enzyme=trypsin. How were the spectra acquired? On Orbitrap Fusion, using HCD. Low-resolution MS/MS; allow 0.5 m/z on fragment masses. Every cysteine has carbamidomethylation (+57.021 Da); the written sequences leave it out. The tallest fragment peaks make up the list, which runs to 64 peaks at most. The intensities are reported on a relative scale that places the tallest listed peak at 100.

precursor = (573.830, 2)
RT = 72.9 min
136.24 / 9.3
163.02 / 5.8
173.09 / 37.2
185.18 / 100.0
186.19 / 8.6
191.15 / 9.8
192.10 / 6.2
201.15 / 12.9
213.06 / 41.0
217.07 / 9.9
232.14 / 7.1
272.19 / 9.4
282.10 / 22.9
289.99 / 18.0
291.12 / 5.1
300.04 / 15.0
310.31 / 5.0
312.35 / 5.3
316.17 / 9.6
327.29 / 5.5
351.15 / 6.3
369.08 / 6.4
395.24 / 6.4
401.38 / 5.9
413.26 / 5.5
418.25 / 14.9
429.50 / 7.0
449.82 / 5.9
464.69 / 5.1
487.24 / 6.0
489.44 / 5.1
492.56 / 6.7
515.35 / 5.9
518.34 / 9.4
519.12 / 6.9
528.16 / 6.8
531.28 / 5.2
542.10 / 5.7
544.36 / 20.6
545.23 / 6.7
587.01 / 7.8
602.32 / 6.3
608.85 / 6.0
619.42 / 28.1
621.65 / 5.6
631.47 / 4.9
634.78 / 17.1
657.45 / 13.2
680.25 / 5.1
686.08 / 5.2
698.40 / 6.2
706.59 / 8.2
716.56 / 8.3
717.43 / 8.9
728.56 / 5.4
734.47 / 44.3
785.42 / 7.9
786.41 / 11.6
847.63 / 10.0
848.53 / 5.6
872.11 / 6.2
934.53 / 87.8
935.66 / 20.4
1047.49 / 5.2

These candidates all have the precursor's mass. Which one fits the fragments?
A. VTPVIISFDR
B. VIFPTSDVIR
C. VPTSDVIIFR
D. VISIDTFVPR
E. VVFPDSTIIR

Option D, VISIDTFVPR. Count the b and y ions that match: 3 for A, 3 for B, 1 for C, 12 for D and 2 for E.

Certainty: 0.99
Matched peaks: a2 = 185.18, b2 = 213.06, y2 or a3 = 272.19, b3-H2O = 282.10, y5++ = 310.31, b4-H2O = 395.24, b4 = 413.26, y4 = 518.34, y5-NH3 = 602.32, y5 = 619.42, y6-NH3 = 717.43, y6 = 734.47, y7 = 847.63, y7 isotope = 848.53, y8 = 934.53, y8 isotope = 935.66